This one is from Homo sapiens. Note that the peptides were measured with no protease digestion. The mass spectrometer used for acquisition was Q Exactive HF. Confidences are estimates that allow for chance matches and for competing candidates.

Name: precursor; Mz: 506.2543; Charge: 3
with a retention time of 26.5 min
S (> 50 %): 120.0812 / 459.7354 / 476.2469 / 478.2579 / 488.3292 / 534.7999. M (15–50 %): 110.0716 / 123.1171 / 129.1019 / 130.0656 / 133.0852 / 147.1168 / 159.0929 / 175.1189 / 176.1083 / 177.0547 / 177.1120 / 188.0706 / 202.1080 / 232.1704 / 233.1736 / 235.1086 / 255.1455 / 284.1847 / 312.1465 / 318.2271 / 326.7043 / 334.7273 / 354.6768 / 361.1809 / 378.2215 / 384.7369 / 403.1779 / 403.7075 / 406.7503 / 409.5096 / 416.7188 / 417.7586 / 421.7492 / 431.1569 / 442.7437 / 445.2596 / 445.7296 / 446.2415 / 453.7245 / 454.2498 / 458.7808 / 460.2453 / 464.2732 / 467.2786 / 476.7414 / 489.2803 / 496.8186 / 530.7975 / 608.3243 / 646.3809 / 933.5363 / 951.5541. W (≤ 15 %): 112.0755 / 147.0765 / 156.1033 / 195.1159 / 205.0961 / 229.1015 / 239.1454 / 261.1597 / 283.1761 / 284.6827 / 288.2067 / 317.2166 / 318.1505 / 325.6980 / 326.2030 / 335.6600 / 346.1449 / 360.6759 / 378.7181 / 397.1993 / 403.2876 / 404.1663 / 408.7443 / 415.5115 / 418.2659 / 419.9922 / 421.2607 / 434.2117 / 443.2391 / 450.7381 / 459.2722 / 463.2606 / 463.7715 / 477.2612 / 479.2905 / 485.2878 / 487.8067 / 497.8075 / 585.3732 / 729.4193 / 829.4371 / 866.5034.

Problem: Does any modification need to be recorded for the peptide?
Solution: Modifications to report: none.

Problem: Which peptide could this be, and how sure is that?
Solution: EGDFLAEGGGVRGPR
Est. probability: 99%
Alternatives: -

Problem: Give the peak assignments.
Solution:
mz,ion
120.0812,immonium F
175.1189,y1
255.1455,y2-NH3
378.2215,y8++
431.1569,b4-H2O
442.7437,y9++
478.2579,y10++
485.2878,y4
534.7999,y11++
608.3243,y12++

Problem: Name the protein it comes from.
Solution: Fibrinogen alpha chain (FGA, P02671), residues 24 to 38.

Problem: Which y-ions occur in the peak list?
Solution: y1, y4, y8, y9, y10, y11 and y12.

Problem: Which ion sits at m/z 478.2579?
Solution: The ion y10++ gives the peak at m/z 478.2579; it corresponds to the last 10 residues (AEGGGVRGPR), charge 2+.